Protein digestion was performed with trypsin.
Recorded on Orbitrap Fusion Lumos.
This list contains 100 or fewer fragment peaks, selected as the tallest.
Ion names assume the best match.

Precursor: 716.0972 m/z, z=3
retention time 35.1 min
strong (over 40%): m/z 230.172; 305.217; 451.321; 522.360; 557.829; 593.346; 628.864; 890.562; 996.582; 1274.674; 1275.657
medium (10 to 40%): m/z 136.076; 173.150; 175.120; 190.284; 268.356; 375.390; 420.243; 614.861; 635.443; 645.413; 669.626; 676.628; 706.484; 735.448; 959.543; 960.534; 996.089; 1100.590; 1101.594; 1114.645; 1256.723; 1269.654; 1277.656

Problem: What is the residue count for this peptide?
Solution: Its length is 12 residues.

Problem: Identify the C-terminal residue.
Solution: The residue is lysine (K).

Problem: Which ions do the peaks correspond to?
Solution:
| m/z | ion |
|---|---|
| 451.321 | y1+ +K[TMTpro] |
| 522.360 | y2+ +A |
| 635.443 | y3+ +L |
| 706.484 | y4+ +A |
| 890.562 | y6+ +PS |
| 420.243 | b1+ +[TMTpro]-D |
| 1114.645 | b4+ +FK[TMTpro]D |
| 557.829 | b4++ |
| 593.346 | b5++ +A |
| 1256.723 | b6+ +A |
| 628.864 | b6++ |
| 305.217 | tag ion |

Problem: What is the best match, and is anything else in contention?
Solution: [TMTpro]-DFK[TMTpro]DAAPSALAK[TMTpro], 99%